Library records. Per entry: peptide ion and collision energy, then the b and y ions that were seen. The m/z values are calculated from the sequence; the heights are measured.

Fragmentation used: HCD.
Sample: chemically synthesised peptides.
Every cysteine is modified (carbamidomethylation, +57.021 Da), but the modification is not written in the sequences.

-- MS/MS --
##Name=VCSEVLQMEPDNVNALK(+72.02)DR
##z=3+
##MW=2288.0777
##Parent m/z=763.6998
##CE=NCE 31
m/z 175.12, I 63, annotation y1
m/z 290.15, I 22, annotation y2
m/z 337.70, I 3, annotation y5^2
m/z 347.14, I 4, annotation b3
m/z 490.26, I 25, annotation y3
m/z 603.35, I 29, annotation y4
m/z 607.31, I 89, annotation y10^2
m/z 674.38, I 16, annotation y5
m/z 737.35, I 6, annotation y12^2
m/z 788.43, I 100, annotation y6
m/z 801.38, I 2, annotation y13^2
m/z 816.39, I 4, annotation b7
m/z 857.93, I 4, annotation y14^2
m/z 887.49, I 26, annotation y7
m/z 1001.54, I 27, annotation y8
m/z 1015.50, I 4, annotation y17^2
m/z 1116.56, I 9, annotation y9
m/z 1213.62, I 90, annotation y10
m/z 1288.55, I 3, annotation b11
m/z 1342.66, I 11, annotation y11
m/z 1473.70, I 5, annotation y12
m/z 1615.71, I 2, annotation b14

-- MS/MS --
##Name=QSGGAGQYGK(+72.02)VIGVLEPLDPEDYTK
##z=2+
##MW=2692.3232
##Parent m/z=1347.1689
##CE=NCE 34
m/z 147.11, I 7, annotation y1
m/z 248.16, I 6, annotation y2
m/z 411.22, I 11, annotation y3
m/z 458.20, I 8, annotation b6
m/z 526.25, I 15, annotation y4
m/z 752.35, I 100, annotation y6
m/z 867.37, I 12, annotation y7
m/z 1006.46, I 5, annotation b10
m/z 1077.51, I 47, annotation y9
m/z 1206.55, I 6, annotation y10
m/z 1319.64, I 8, annotation y11
m/z 1418.70, I 4, annotation y12
m/z 1475.73, I 11, annotation y13

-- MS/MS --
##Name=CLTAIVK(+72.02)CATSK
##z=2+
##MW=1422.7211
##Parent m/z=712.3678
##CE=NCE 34
m/z 147.11, I 100, annotation y1
m/z 234.14, I 66, annotation y2
m/z 335.19, I 91, annotation y3
m/z 406.23, I 100, annotation y4

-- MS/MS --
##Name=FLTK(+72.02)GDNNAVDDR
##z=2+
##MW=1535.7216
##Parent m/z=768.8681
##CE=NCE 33
m/z 175.12, I 24, annotation y1
m/z 261.16, I 28, annotation b2
m/z 290.15, I 39, annotation y2
m/z 362.21, I 6, annotation b3
m/z 405.17, I 18, annotation y3
m/z 504.24, I 10, annotation y4
m/z 575.28, I 11, annotation y5
m/z 588.27, I 7, annotation y10^2
m/z 638.79, I 4, annotation y11^2
m/z 689.32, I 8, annotation y6
m/z 803.36, I 26, annotation y7
m/z 918.39, I 15, annotation y8
m/z 975.41, I 100, annotation y9
m/z 1175.53, I 33, annotation y10
m/z 1276.58, I 36, annotation y11

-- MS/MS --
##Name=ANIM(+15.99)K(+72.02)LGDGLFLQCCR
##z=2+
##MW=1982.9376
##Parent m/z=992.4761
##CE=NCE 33
m/z 175.12, I 79, annotation y1
m/z 186.09, I 81, annotation b2
m/z 299.17, I 100, annotation b3
m/z 446.21, I 57, annotation b4
m/z 646.32, I 58, annotation b5
m/z 759.41, I 33, annotation b6
m/z 1168.52, I 99, annotation y9

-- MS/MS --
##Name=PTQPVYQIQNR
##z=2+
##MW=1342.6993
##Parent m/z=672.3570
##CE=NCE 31
m/z 175.12, I 25, annotation y1
m/z 199.11, I 15, annotation b2
m/z 289.16, I 10, annotation y2
m/z 327.17, I 15, annotation b3
m/z 411.22, I 3, annotation y6^2
m/z 417.22, I 8, annotation y3
m/z 424.22, I 7, annotation b4
m/z 460.75, I 1, annotation y7^2
m/z 509.28, I 7, annotation y8^2
m/z 523.29, I 4, annotation b5
m/z 530.30, I 12, annotation y4
m/z 658.36, I 10, annotation y5
m/z 821.43, I 12, annotation y6
m/z 920.49, I 6, annotation y7
m/z 1017.55, I 100, annotation y8
m/z 1145.61, I 13, annotation y9
m/z 1246.65, I 2, annotation y10

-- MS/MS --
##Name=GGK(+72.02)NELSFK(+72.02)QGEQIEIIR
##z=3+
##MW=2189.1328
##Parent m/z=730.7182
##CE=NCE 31
m/z 115.05, I 2, annotation b2
m/z 175.12, I 81, annotation y1
m/z 265.67, I 1, annotation y4^2
m/z 288.20, I 38, annotation y2
m/z 315.17, I 55, annotation b3
m/z 379.69, I 5, annotation b7^2
m/z 386.24, I 2, annotation y6^2
m/z 401.29, I 28, annotation y3
m/z 429.21, I 15, annotation b4
m/z 530.33, I 34, annotation y4
m/z 543.30, I 5, annotation y9^2
m/z 553.28, I 9, annotation b9^2
m/z 558.25, I 36, annotation b5
m/z 617.31, I 16, annotation b10^2
m/z 643.41, I 40, annotation y5
m/z 671.34, I 17, annotation b6
m/z 710.34, I 2, annotation b12^2
m/z 758.37, I 6, annotation b7
m/z 771.47, I 37, annotation y6
m/z 881.47, I 22, annotation y14^2
m/z 895.43, I 26, annotation b15^2
m/z 900.51, I 11, annotation y7
m/z 905.44, I 21, annotation b8
m/z 938.49, I 5, annotation y15^2
m/z 957.54, I 100, annotation y8
m/z 1008.52, I 3, annotation b17^2
m/z 1038.55, I 1, annotation y16^2
m/z 1085.59, I 64, annotation y9
m/z 1105.55, I 8, annotation b9
m/z 1233.61, I 5, annotation b10
m/z 1285.71, I 13, annotation y10
m/z 1290.63, I 6, annotation b11
m/z 1419.68, I 3, annotation b12
m/z 1432.78, I 4, annotation y11
m/z 1519.81, I 1, annotation y12
m/z 1547.73, I 3, annotation b13